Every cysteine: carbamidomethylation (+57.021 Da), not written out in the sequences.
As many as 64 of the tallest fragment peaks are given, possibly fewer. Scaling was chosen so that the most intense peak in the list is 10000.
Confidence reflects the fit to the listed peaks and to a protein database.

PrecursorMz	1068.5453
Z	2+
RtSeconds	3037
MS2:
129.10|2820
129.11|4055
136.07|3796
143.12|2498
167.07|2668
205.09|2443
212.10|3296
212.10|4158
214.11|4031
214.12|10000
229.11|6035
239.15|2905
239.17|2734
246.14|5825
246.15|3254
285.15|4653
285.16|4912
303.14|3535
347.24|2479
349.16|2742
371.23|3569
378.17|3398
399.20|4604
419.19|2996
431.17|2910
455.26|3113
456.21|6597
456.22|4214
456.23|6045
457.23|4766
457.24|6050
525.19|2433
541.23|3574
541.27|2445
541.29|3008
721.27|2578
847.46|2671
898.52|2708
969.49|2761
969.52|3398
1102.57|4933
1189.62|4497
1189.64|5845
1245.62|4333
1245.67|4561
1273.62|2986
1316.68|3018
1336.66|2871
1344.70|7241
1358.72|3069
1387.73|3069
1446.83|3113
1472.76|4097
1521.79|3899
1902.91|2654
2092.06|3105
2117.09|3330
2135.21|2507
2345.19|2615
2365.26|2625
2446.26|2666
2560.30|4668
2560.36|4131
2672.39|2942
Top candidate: [+43.0058]-AVGQGYASGLRGIAQDFGVNL
P(correct): 40%
Other contenders: something unlisted (prob. 60%)
Observed mass: 2135.076 Da
What each peak is: 1344.70 b(14) | 1189.64 y(11) | 399.20 b(4) | 456.22 b(5) | 1472.76 b(15) | 246.15 y(2)

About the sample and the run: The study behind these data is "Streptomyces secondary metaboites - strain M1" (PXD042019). Organism(s): Streptomyces globisporus. Sample conditions: strain: M1 (rhizosphere isolate); material: mycelium (intracellular proteins); time: 3 days; extract: tryptic/Lys-C peptides of TCA-precipitated protein. The sample was digested using trypsin. Spectrometer: TripleTOF 5600.